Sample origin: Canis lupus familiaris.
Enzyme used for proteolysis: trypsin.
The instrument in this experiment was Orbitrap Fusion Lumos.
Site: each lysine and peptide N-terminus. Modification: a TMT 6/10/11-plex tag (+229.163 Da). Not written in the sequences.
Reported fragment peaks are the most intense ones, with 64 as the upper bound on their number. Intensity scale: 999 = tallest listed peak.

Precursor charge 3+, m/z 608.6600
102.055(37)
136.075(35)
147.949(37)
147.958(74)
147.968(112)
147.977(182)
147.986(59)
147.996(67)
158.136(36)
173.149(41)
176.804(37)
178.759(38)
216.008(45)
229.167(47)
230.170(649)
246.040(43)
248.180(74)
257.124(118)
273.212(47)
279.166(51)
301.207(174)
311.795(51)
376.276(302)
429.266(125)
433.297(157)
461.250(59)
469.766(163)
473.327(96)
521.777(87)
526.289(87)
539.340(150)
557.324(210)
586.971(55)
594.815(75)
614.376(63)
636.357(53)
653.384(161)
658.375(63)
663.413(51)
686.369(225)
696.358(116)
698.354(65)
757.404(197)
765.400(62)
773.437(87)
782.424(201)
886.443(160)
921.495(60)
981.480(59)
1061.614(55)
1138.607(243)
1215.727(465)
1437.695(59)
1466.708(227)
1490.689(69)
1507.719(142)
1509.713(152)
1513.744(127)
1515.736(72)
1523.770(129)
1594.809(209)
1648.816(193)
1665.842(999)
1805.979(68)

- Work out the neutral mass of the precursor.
  1822.958 Da, where the mass equals 3 times (m/z − 1.00728).

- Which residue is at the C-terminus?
  That is lysine (K).

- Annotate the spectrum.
  y1: 376.276
y2: 539.340
y3: 653.384
y4: 782.424
y5^2: 469.766
y7: 1138.607
y9^2: 698.354
y10: 1523.770
b1: 301.207
b2: 429.266
b3: 557.324
b4: 686.369
b5: 757.404
b6: 886.443
b7^2: 521.777
y3-17: 636.357
y4-17: 765.400
y5-17: 921.495
y5-17^2: 461.250
a1: 273.212
a4: 658.375
immonium E: 102.055
immonium Y: 136.075
cleaved tag: 230.170

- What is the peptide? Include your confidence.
  AQQEAERENYK, probability 0.99

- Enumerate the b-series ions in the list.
  b1, b2, b3, b4, b5, b6 and b7.